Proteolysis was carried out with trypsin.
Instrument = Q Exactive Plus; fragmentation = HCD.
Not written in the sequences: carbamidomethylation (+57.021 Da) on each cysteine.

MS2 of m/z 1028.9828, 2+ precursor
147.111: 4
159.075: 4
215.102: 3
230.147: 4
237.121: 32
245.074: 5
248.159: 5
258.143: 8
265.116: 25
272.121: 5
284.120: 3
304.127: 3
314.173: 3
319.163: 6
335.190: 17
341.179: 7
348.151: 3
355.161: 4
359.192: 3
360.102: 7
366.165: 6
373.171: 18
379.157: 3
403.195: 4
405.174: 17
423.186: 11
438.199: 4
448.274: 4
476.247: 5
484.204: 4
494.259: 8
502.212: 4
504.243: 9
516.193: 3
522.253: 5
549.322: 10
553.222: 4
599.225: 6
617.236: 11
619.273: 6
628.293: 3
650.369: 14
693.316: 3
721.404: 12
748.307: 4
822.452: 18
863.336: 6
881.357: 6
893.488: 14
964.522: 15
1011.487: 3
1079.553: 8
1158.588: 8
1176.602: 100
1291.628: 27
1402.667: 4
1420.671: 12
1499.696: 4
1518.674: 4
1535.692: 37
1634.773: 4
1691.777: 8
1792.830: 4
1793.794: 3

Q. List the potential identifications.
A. TYTGVDQ(deam)DPDAATATTLSTK, 0.99

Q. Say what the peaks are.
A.
147.111,y1
248.159,y2
335.190,y3
448.274,y4
549.322,y5
650.369,y6
721.404,y7
822.452,y8
893.488,y9
964.522,y10
1079.553,y11
1176.602,y12
1291.628,y13
1420.671,y14
1535.692,y15
1634.773,y16
1691.777,y17
1792.830,y18
265.116,b2
366.165,b3
423.186,b4
522.253,b5
881.357,b8
230.147,y2-H2O
1158.588,y12-H2O
1402.667,y14-H2O
1518.674,y15-NH3
348.151,b3-H2O
405.174,b4-H2O
504.243,b5-H2O
619.273,b6-H2O
748.307,b7-H2O
863.336,b8-H2O
237.121,a2
494.259,a5
159.075,int. TG
215.102,int. VD
245.074,int. DQ(deam)
258.143,int. TGV
272.121,int. GVD
355.161,int. PDAA
360.102,int. DQ(deam)D
373.171,int. TGVD

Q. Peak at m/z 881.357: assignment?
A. mz=881.357; ion=b8; description=the first 8 residues (TYTGVDQD), charge 1+